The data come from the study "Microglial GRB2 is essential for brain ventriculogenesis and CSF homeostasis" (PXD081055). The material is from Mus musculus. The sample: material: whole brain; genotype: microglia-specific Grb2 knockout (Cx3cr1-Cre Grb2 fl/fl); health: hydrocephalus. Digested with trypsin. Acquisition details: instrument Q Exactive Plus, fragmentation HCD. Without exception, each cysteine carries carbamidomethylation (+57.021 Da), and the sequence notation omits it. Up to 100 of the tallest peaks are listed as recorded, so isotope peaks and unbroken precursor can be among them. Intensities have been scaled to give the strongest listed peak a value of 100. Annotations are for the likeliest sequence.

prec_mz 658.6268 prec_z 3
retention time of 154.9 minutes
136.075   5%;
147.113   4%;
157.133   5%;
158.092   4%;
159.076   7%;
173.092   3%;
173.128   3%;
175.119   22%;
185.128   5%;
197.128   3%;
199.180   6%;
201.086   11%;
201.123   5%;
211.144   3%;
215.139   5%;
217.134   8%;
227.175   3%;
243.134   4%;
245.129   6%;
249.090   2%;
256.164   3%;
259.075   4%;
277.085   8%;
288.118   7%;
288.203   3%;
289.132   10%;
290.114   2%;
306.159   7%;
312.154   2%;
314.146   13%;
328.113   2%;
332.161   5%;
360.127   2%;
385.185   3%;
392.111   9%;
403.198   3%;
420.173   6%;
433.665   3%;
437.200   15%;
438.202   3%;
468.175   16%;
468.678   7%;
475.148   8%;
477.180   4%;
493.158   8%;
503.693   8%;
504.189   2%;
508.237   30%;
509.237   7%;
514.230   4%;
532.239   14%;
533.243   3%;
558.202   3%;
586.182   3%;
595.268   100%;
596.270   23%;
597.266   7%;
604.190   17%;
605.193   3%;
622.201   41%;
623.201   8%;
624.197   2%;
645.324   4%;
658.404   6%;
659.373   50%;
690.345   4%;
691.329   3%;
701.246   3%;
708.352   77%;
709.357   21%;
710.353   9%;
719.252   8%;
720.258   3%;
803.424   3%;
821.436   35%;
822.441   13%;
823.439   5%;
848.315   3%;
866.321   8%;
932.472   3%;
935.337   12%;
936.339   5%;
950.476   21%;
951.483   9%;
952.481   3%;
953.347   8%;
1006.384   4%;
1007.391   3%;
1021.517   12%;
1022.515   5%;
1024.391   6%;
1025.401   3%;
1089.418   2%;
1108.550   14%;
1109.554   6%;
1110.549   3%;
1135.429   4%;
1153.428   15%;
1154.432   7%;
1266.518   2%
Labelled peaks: 158.092 [y1-NH3], 159.076 [int(SA)], 173.092 [int(AE-CO)], 173.128 [int(LS-CO)], 175.119 [y1], 199.180 [int(LL-CO)], 201.086 [int(AE)], 201.123 [int(LS)], 215.139 [int(EL-CO)], 217.134 [int(PF-CO)], 227.175 [int(LL)], 243.134 [int(EL)], 245.129 [int(PF)], 249.090 [a2], 259.075 [b2-H2O], 277.085 [b2], 288.118 [int(SAE)], 289.132 [y2-NH3], 290.114 [int(SAM)], 306.159 [y2], 314.146 [int(PFS-H2O)], 328.113 [b3-CH4SO], 332.161 [int(PFS)], 392.111 [b3], 403.198 [int(PFSA)], 420.173 [y3-NH3], 437.200 [y3], 438.202 [y3 isotope], 475.148 [b4-H2O], 493.158 [b4], 508.237 [y4], 509.237 [y4 isotope], 532.239 [int(PFSAE)], 533.243 [int(PFSAE) isotope], 558.202 [b5-CH4SO], 595.268 [y5], 596.270 [y5 isotope], 604.190 [b5-H2O], 605.193 [b5-H2O isotope], 622.201 [b5], 623.201 [b5 isotope], 645.324 [int(PFSAEL)], 690.345 [y6-H2O], 691.329 [y6-NH3], 701.246 [b6-H2O], 708.352 [y6], 709.357 [y6 isotope], 719.252 [b6], 720.258 [b6 isotope], 803.424 [y7-H2O], 821.436 [y7], 822.441 [y7 isotope], 823.439 [y7 2nd isotope], 848.315 [b7-H2O], 866.321 [b7], 932.472 [y8-H2O], 935.337 [b8-H2O], 936.339 [b8-H2O isotope], 950.476 [y8], 951.483 [y8 isotope], 952.481 [y8 2nd isotope], 953.347 [b8], 1006.384 [b9-H2O], 1007.391 [b9-H2O isotope], 1021.517 [y9], 1022.515 [y9 isotope], 1024.391 [b9], 1025.401 [b9 isotope], 1108.550 [y10], 1109.554 [y10 isotope], 1110.549 [y10 2nd isotope], 1135.429 [b10-H2O], 1153.428 [b10], 1154.432 [b10 isotope], 1266.518 [b11]
Candidate sequences: {"M[+15.9949]EDTEPFSAELLSAMMR": "99%"}
PTMs: oxidation on M1
Formula: C82H132N20O30S3
Calculated mass: 1972.8580 Da
Error: +0.3 ppm
Intensity explained: 83%
Backbone bonds with an ion: 15 of 16
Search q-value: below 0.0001
Organism: Mus musculus
Measured neutral mass: 1972.859 Da
Order not fixed by the main ion series: M1-E2